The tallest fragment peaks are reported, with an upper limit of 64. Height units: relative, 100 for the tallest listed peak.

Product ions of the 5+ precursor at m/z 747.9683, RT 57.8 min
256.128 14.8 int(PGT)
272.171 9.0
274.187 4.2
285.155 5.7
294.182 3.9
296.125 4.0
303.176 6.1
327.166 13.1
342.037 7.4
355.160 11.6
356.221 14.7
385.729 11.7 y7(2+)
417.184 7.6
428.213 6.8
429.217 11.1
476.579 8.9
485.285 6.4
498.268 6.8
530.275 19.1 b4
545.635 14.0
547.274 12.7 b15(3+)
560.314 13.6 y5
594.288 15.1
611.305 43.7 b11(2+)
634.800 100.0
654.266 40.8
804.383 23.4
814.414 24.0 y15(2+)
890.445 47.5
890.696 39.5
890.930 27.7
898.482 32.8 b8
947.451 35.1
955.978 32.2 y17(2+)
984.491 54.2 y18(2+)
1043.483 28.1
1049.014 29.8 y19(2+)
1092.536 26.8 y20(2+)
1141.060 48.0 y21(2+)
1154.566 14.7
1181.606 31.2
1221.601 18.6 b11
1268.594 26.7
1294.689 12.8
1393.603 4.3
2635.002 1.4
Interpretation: REMLPGTLHGEPHPSEGPWGTPREDMAPLNLSAR, strong
PTMs: none
Theoretical neutral mass: 3734.8046 Da
Precursor mass error: +0.1 ppm
Bond coverage: 11 of 33
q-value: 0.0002
Protein's organism: Mus musculus
Observed mass: 3734.805 Da
Order not fixed by the main ion series: R1-L4, P5-L8, H9-E11, P12-H13, P18-W19, G20-A27, P28-L29, N30-R34

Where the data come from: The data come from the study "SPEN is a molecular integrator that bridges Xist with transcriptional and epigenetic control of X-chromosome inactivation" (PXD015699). The biological source of the sample is Mus musculus. Conditions of this sample: material: nuclear extract; extract: GFP-trap immunoprecipitate. For digestion, trypsin was used. Measured on Q Exactive HF-X (HCD).